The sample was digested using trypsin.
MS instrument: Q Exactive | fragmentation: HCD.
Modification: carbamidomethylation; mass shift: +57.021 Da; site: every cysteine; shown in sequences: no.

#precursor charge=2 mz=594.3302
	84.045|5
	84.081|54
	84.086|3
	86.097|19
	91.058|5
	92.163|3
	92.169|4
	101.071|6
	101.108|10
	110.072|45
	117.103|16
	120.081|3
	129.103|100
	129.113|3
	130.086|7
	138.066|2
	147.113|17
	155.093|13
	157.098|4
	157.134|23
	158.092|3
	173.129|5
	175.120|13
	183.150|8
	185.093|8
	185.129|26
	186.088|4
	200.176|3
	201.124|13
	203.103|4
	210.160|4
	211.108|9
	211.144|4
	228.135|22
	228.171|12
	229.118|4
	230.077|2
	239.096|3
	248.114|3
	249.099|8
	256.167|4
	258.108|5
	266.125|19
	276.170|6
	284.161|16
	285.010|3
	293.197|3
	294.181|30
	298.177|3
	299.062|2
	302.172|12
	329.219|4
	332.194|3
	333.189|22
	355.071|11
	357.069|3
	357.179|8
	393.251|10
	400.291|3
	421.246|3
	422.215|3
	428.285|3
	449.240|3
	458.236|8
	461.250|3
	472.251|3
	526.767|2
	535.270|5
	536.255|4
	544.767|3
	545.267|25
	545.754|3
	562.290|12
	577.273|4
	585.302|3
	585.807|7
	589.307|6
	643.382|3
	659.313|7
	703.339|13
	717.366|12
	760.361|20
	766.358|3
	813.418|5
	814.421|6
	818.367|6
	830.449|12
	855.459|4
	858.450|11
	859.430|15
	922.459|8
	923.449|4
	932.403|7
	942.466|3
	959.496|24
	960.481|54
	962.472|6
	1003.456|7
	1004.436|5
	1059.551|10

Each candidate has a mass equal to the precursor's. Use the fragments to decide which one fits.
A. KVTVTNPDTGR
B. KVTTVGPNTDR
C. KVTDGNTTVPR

(A)
Match counts for b and y ions: 13 for A, 7 for B and 6 for C.

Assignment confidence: 0.99
What each peak is: 84.08 -> imm. K-NH3, 101.11 -> a1, 129.11 -> imm. R, 158.09 -> y1-NH3, 175.12 -> y1, 200.18 -> a2, 210.16 -> b2-H2O, 211.14 -> b2-NH3, 228.17 -> b2, 256.17 -> b5-H2O²⁺, 284.16 -> TVT-H2O internal, 302.17 -> TVT internal, 329.22 -> b3, 333.19 -> y3, 400.29 -> a4, 428.29 -> b4, 545.27 -> y5, 585.81 -> precursor-NH3²⁺, 643.38 -> b6, 659.31 -> y6, 760.36 -> y7, 855.46 -> b8, 859.43 -> y8, 942.47 -> y9-H2O, 960.48 -> y9, 1059.55 -> y10